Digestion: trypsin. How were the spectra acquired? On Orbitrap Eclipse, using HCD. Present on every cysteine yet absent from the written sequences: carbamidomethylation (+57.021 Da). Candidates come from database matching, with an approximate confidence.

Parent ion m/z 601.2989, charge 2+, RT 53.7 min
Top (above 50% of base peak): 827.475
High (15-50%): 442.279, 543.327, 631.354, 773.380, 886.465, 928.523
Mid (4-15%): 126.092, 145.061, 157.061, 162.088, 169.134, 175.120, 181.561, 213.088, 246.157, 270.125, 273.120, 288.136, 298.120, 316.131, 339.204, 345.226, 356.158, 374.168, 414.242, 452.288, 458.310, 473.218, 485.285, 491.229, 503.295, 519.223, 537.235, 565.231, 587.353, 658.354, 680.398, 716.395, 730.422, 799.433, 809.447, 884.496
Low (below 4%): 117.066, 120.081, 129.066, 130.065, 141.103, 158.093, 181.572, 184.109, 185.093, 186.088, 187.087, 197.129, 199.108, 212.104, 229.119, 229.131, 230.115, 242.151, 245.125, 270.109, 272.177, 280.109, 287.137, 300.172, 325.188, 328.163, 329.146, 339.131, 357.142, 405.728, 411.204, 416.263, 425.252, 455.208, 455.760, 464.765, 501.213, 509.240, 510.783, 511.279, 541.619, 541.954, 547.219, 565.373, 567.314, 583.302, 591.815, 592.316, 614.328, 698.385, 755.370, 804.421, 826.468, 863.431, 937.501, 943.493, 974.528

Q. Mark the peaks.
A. y1 = 175.120 | y3 = 345.226 | y4 = 442.279 | y5 = 543.327 | y6 = 658.354 | y7 = 773.380 | y8 = 886.465 | b2 = 316.131 | y1-NH3 = 158.093 | y4-NH3 = 425.252 | y7-H2O = 755.370 | b2-H2O = 298.120 | b3-H2O = 411.204 | a2 = 288.136

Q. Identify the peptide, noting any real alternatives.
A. EWLDDTPGLR (99%)